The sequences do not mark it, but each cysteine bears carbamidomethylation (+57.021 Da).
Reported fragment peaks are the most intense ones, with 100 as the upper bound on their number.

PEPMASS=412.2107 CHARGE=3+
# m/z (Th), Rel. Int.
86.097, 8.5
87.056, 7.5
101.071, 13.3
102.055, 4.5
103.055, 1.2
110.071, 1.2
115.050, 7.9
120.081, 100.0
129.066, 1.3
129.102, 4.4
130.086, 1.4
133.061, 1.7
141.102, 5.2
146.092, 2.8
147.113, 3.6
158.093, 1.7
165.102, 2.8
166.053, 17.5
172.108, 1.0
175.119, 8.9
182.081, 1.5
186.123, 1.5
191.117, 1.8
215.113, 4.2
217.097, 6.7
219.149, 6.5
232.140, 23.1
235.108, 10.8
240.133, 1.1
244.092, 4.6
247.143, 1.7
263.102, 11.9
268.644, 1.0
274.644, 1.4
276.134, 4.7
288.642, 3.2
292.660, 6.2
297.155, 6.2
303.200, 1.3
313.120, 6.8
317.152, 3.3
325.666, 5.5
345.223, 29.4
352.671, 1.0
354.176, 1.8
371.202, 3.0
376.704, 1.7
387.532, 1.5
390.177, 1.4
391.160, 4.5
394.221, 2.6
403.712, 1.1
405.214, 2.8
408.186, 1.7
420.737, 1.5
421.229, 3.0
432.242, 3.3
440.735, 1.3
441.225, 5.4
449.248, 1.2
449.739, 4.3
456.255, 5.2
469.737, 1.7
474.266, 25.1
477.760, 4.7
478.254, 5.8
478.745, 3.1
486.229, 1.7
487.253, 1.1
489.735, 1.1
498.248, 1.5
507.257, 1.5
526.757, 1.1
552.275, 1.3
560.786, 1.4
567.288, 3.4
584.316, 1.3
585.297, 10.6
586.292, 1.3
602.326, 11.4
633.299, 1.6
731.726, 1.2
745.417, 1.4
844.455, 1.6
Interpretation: FDQK[GG]QELGR (99%)
Mods: a diglycine remnant of ubiquitin on K4; Formula: C52H83N17O18; Calculated monoisotopic mass: 1233.6102 Da; Mass error: +0.1 ppm; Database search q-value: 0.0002; Neutral mass: 1233.610 Da
Fragment assignments: imm L/I (86.097), imm Q (101.071), imm E (102.055), imm F (120.081), y1-NH3 (158.093), y1 (175.119), y2-NH3 (215.113), y2 (232.140), a2 (235.108), internal DQ (244.092), b2 (263.102), y5-H2O²⁺ (292.660), b4²⁺ (317.152), y3 (345.223), internal QK[GG] (371.202), b3 (391.160), y4-H2O (456.255), y4 (474.266), y7-H2O²⁺ (477.760), y7-NH3²⁺ (478.254), internal DQK[GG] (486.229), y5-H2O (584.316), y5-NH3 (585.297), y5 (602.326), b4 (633.299), y6 (844.455)

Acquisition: The sample was obtained from Mus musculus. The study profiles protein ubiquitination in mouse macrophages polarized by different stimuli. Macrophages treated with PBS (control), LPS (pro-inflammatory) or IL-4 (alternative stimulation) were subjected to ubiquitin-remnant (K-ε-GG) peptide enrichment and label-free LC-MS/MS, one run per condition. Experimental condition: material: macrophages; treatment: interleukin-4; extract: K-ε-GG ubiquitin remnant peptide enrichment. Peptides were generated by digestion with trypsin. Spectra were acquired by HCD fragmentation; the instrument was Q Exactive.